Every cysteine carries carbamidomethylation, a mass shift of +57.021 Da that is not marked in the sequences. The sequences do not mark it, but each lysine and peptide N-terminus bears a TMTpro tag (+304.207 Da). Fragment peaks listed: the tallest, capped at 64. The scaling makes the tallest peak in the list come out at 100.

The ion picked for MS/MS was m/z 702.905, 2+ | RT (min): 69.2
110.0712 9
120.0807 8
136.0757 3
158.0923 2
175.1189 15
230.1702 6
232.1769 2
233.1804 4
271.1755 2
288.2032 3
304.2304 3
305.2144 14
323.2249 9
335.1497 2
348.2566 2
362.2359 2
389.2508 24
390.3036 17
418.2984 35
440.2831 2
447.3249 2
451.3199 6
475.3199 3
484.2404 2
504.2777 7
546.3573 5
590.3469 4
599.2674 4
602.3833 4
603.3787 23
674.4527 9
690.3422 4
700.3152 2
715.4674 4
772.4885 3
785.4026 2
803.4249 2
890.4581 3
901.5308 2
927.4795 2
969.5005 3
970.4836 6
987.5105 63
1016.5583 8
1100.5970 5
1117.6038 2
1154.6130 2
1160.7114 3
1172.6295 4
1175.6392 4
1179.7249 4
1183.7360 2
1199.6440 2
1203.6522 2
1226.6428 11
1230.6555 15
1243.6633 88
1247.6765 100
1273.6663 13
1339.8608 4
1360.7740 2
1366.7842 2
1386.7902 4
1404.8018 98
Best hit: LPSLGEDTLR (almost certain)
Modifications: only the fixed ones
Monoisotopic mass: 1403.7945 Da
Bonds covered: 9 of 9
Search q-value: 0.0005
Protein match: Leucine-rich repeat and fibronectin type-III domain-containing protein 2 (Lrfn2, Q460M5)
Residues: 112-121
Neutral mass: 1403.795 Da
Stretches of unproven order: none
Labelled peaks: 1404.8018 [precursor] | 987.5105 [y9] | 418.2984 [b1] | 389.2508 [y3] | 390.3036 [a1] | 175.1189 [y1] | 305.2144 [intact tag] | 1016.5583 [b7] | 504.2777 [y4] | 970.4836 [y9-NH3] | 602.3833 [b3] | 715.4674 [b4] | 599.2674 [PSLGED internal] | 690.3422 [y6] | 772.4885 [b5] | 969.5005 [y9-H2O] | 288.2032 [y2] | 890.4581 [y8] | 1117.6038 [b8] | 803.4249 [y7] | 901.5308 [b6] | 158.0923 [y1-NH3] | 271.1755 [y2-NH3] | 484.2404 [PSLGE internal]

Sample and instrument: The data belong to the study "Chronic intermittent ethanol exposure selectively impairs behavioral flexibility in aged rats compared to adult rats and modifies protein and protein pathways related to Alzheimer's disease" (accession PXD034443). The sample originates from Rattus norvegicus. Sample details: material: hippocampus; time: aged (70 weeks old at start); tmt mix: ethanol gavage and water gavage rats; fraction: 2. Digestion was done with trypsin. Data acquired on Q Exactive HF.